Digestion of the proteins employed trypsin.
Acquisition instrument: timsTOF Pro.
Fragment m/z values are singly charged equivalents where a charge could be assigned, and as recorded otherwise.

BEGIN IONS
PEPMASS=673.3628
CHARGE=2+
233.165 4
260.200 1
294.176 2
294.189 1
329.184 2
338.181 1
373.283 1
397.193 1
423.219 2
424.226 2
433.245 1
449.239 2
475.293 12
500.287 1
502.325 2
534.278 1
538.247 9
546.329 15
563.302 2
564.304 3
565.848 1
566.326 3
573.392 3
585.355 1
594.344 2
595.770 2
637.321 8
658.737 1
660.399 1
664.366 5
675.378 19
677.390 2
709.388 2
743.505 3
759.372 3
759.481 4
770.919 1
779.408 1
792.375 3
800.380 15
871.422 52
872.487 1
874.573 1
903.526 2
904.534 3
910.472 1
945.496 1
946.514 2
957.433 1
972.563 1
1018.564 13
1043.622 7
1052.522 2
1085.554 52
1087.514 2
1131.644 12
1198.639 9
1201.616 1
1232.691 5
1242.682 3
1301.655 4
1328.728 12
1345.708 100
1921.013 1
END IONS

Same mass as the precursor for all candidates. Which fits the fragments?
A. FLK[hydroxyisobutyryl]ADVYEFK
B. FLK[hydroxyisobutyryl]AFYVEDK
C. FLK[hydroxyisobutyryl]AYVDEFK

C

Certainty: probable, 90%
Fragment ions:
mz,ion
294.176,y2
423.219,y3
538.247,y4
637.321,y5
800.380,y6
871.422,y7
1085.554,y8
1198.639,y9
475.293,b3
546.329,b4
709.388,b5
1052.522,b8
534.278,y8-H2O 2+
233.165,a2
1345.708,precursor
449.239,internal K[hydroxyisobutyryl]AY